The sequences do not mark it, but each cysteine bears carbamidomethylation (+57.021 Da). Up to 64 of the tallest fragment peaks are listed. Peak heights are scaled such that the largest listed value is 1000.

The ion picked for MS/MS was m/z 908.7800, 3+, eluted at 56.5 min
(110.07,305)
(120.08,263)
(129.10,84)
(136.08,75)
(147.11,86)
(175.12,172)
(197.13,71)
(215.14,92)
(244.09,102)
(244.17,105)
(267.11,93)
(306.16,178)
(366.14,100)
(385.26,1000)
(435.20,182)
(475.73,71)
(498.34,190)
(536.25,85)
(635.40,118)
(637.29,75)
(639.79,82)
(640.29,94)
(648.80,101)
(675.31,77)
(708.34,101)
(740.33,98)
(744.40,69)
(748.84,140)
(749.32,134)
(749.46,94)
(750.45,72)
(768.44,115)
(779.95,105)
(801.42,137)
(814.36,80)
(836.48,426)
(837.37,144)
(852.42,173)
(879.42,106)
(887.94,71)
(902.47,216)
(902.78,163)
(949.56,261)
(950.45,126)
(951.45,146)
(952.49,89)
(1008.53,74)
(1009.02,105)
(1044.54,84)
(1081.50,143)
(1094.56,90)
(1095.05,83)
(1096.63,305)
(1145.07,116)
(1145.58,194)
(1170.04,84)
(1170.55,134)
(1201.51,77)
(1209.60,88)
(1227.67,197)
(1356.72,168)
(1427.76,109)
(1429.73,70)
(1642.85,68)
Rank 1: PAHETTAELMNTAEMFLSNHIPLR as its M+1 isotope (0.90)
Chemical formula: C118H187N33O37S2
Monoisotopic mass: 2722.3207 Da
Share of listed intensity explained: 73%
Order not fixed by the main ion series: P1-A2, N11-T12, S18-N19, P22-L23
What each peak is:
ion	m/z
imm H	110.07
imm F	120.08
y1	175.12
internal HE	267.11
b3	306.16
y3	385.26
b4	435.20
b9(2+)	475.73
y4	498.34
b5	536.25
y5	635.40
b6	637.29
b12-H2O(2+)	639.79
b12-NH3(2+)	640.29
b12(2+)	648.80
b13-H2O(2+)	675.31
b7	708.34
b14-NH3(2+)	740.33
b14(2+)	748.84
b15(2+)	814.36
y7	836.48
b8	837.37
y22(3+)	852.42
p-NH3(3+)	902.78
y8	949.56
b9	950.45
b9 M+1	951.45
b10	1081.50
y19(2+)	1094.56
y9	1096.63
y20(2+)	1145.07
y20(2+) M+1	1145.58
b21(2+)	1170.04
b21(2+) M+1	1170.55
y21(2+)	1209.60
y10	1227.67
y11	1356.72
y12	1427.76
y14	1642.85

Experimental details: Sample from Homo sapiens. Fragmentation technique: HCD.